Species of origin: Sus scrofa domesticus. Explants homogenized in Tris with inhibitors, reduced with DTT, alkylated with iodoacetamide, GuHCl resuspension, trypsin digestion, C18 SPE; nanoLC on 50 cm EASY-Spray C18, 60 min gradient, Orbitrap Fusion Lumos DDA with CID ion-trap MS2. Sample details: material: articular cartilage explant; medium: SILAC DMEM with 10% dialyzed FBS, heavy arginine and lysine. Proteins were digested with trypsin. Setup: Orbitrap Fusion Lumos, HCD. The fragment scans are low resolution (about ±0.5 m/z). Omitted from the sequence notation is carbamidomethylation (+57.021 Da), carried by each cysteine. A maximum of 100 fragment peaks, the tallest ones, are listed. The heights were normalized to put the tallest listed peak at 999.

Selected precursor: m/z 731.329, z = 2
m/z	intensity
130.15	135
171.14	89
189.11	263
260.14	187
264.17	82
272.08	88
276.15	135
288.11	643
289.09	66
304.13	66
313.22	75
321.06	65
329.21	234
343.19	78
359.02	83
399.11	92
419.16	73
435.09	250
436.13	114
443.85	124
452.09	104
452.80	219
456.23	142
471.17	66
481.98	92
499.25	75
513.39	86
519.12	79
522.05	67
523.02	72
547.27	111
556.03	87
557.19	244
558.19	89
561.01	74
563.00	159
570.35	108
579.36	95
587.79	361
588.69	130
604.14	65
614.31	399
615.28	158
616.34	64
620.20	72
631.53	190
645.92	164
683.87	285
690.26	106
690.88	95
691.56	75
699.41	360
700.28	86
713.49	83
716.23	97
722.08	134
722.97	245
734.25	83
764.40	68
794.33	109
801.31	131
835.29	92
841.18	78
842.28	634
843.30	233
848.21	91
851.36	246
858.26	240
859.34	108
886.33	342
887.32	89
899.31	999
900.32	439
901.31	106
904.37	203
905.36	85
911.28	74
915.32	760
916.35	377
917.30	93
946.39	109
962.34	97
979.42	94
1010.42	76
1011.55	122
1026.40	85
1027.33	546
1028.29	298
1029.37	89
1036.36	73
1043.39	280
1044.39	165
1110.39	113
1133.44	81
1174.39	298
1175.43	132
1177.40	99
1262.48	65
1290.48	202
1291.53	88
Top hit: MGVMQGP(+15.99)MGPMGPR
How sure: 0.45
Not ruled out: MGVM(+15.99)QGPMGPMGPR (0.30); MGVMQGPM(+15.99)GPMGPR (0.20)
Observed mass: 1460.643 Da
Fragment assignments under the best match: y9 at 915.32, b3 at 288.11, y6 at 614.31, y9 iso1 at 916.35, y11^2 at 587.79, y11 at 1174.39, y10 at 1043.39, b2 at 189.11, y5 at 557.19, y8 at 858.26, y3 at 329.21, a3 at 260.14, y10 iso1 at 1044.39, y6 iso1 at 615.28, y11 iso1 at 1175.43, b5 at 547.27, y8 iso1 at 859.34, b8 at 848.21, y5 iso1 at 558.19, y2 at 272.08, y10-NH3 at 1026.40, b11 at 1133.44, a5 at 519.12, b4 at 419.16, y10^2 at 522.05, b6 at 604.14